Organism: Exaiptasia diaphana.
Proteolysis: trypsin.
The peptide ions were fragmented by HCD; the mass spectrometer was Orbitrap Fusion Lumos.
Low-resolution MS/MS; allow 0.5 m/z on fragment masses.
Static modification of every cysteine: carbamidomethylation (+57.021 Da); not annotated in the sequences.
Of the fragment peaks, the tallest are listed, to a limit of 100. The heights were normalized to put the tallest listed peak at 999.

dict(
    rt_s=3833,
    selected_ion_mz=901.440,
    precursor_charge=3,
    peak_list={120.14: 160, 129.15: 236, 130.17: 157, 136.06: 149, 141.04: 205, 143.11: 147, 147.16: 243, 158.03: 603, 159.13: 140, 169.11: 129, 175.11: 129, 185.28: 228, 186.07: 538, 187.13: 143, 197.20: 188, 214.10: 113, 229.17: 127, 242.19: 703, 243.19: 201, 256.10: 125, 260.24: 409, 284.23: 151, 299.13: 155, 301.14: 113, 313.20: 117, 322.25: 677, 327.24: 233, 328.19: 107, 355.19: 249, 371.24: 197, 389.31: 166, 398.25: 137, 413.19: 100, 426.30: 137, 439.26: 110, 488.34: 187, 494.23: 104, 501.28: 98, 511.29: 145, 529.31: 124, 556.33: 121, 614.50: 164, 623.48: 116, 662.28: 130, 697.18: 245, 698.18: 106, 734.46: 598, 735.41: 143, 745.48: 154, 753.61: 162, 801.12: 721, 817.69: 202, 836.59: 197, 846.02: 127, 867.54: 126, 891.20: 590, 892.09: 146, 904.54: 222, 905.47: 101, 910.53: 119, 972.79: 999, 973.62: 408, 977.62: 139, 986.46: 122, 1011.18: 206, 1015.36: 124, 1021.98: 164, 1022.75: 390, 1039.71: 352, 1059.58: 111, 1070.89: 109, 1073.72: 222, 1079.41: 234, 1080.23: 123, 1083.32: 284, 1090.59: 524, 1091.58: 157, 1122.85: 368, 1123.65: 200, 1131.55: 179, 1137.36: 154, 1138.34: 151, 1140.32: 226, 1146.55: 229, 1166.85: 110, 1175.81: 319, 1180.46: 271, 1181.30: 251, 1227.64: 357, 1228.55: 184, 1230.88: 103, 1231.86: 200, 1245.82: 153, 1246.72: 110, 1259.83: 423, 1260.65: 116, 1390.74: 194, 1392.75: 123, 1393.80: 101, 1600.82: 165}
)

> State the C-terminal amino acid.
That is lysine (K).

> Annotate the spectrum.
120.14 is imm. F, 129.15 is y1-H2O, 136.06 is imm. Y, 147.16 is y1, 158.03 is a2, 169.11 is b2-NH3, 186.07 is b2, 242.19 is y2-H2O, 260.24 is y2, 327.24 is b4-NH3, 389.31 is y3, 488.34 is y4, 529.31 is b6-NH3, 623.48 is y12^2, 697.18 is y13^2, 745.48 is y7, 753.61 is y14^2, 817.69 is y15^2, 891.20 is y16^2, 972.79 is y17^2, 1021.98 is y18^2, 1073.72 is y10, 1079.41 is y19^2, 1122.85 is y20^2, 1180.46 is y21^2 or b11-NH3, 1230.88 is y22^2, 1245.82 is y12, 1246.72 is y12+i, 1392.75 is y13, 1393.80 is y13+i

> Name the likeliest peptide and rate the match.
NAGTDSNVYFQIFGDRGDTGVVELK
Reliability: 0.99